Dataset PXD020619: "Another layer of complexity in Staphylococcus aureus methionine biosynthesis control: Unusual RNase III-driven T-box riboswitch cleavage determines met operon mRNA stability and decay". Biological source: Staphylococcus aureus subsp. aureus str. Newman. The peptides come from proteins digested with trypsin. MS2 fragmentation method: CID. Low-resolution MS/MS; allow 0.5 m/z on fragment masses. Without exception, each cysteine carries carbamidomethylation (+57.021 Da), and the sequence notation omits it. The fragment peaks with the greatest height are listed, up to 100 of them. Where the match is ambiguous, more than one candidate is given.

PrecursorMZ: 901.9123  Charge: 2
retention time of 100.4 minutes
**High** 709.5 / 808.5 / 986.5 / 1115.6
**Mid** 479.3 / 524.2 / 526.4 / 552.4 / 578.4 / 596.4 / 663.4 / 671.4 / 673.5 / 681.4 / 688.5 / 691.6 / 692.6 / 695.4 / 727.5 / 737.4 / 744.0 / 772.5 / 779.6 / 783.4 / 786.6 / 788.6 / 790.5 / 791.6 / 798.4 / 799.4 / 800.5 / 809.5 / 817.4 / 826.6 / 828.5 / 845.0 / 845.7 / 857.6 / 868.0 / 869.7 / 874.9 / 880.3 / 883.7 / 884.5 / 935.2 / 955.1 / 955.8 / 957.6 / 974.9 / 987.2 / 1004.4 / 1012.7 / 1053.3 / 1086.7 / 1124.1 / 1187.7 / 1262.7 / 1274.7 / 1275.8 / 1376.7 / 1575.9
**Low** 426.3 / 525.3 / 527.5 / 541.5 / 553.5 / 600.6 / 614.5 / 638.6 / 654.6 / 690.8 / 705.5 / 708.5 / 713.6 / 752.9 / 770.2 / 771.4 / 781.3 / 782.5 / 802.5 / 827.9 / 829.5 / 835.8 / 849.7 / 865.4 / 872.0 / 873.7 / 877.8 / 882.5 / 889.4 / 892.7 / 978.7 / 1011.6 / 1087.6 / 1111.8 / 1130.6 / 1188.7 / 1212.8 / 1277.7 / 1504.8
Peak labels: y_4 (526.4); y_5 (673.5); y_6 (802.5); y_8 (986.5); y_9 (1115.6); y_10 (1262.7); y_11 (1376.7); y_12 (1504.8); b_5 (541.5); b_6 (688.5); b_7 (817.4); b_10 (1130.6); b_11 (1277.7); y_14-H2O^2 (857.6); b_6-NH3 (671.4); b_7-H2O (799.4); b_7-NH3 or y_13-H2O^2 (800.5)
Top candidate: ANLQNFEPSEFGYMR
Probability: 99%
Error: +0.4 ppm; Cleavages seen: 8 of 14; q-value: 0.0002; Protein match: DNA mismatch repair protein MutS (mutS, A6QGJ4); Residues: 464-478; Organism: Staphylococcus aureus; Neutral mass: 1801.810 Da; Order not shown by the fragments: A1-L3, P8-S9, G12-R15